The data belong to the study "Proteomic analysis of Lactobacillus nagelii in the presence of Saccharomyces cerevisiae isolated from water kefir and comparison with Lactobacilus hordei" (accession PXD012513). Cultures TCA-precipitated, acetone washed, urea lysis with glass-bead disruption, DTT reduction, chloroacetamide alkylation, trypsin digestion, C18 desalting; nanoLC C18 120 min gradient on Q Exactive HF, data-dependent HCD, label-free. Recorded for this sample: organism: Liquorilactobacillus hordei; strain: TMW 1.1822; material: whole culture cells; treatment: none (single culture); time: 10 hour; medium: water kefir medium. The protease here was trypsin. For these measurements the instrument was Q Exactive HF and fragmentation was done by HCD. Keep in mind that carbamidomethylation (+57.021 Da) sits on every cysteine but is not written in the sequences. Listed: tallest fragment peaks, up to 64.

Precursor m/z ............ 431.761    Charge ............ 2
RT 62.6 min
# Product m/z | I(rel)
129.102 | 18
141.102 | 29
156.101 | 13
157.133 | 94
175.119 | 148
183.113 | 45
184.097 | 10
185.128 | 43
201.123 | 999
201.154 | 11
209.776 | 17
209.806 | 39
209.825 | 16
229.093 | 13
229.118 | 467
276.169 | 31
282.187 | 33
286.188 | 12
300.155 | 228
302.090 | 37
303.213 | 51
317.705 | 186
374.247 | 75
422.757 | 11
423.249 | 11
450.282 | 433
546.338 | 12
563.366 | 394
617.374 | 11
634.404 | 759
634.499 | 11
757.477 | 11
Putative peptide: DLAIFKR (99%)
Modified residues: none
Formula: C40H67N11O10
Theoretical neutral mass: 861.5072 Da
Observed mass: 861.507 Da
Peaks accounted for:
internal LA-CO 157.133
y1 175.119
internal LA 185.128
a2 201.123
b2 229.118
internal FK 276.169
y4++ 282.187
y2-NH3 286.188
b3 300.155
y2 303.213
y5++ 317.705
y6++ 374.247
prec-H2O++ 422.757
prec-NH3++ 423.249
y3 450.282
y4-NH3 546.338
y4 563.366
y5-NH3 617.374
y5 634.404